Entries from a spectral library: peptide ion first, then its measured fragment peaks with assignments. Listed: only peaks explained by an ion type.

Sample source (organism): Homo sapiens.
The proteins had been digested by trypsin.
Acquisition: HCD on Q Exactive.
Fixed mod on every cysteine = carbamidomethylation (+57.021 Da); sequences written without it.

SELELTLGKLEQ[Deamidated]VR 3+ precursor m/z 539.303
175.12	44	y1
186.12	17	int GK
187.14	29	int LT-CO
189.09	100	a2
197.13	21	int LT-H2O
215.14	77	int LT
217.08	88	b2
225.12	11	int EL-H2O
243.13	66	int EL
274.19	36	y2
326.17	17	int ELT-H2O
330.17	7	b3
344.18	8	int ELT
356.22	9	int LEL
403.23	10	y3
415.74	14	y7++
457.27	8	int LELT
472.28	20	y8++
522.81	30	y9++
532.27	20	y4
579.35	39	y10++
634.87	13	y11-H2O++
643.87	29	y11++
645.36	38	y5
700.41	35	y12++
773.45	14	y6
830.47	93	y7
943.56	34	y8
1044.61	33	y9
1157.69	12	y10
Confidence in the match: 0.99

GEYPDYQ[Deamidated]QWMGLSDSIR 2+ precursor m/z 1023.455
136.08	100	immonium Y
175.12	13	y1
185.09	8	int PD-CO
187.07	11	b2
213.09	58	int PD
293.11	8	int EY
350.14	7	b3
375.23	36	y3
376.15	37	int YPD
490.26	9	y4
505.19	27	int EYPD
577.29	16	y5
633.25	16	int PDYQ[Deamidated]Q
690.38	8	y6
747.40	78	y7
848.88	12	y14++
878.44	60	y8
1064.52	63	y9
1192.58	34	y10
1321.62	32	y11
1599.70	12	y13
1696.76	32	y14
Confidence in the match: 0.98

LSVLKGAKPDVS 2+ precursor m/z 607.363
173.13	40	a2
187.11	24	y2-H2O
201.12	65	b2
282.18	100	b3-H2O
300.19	47	b3
401.22	16	y8++
417.20	91	y4
505.30	23	b10++
550.82	18	y11++
673.35	56	y7
801.45	50	y8
914.53	23	y9
Confidence in the match: 0.99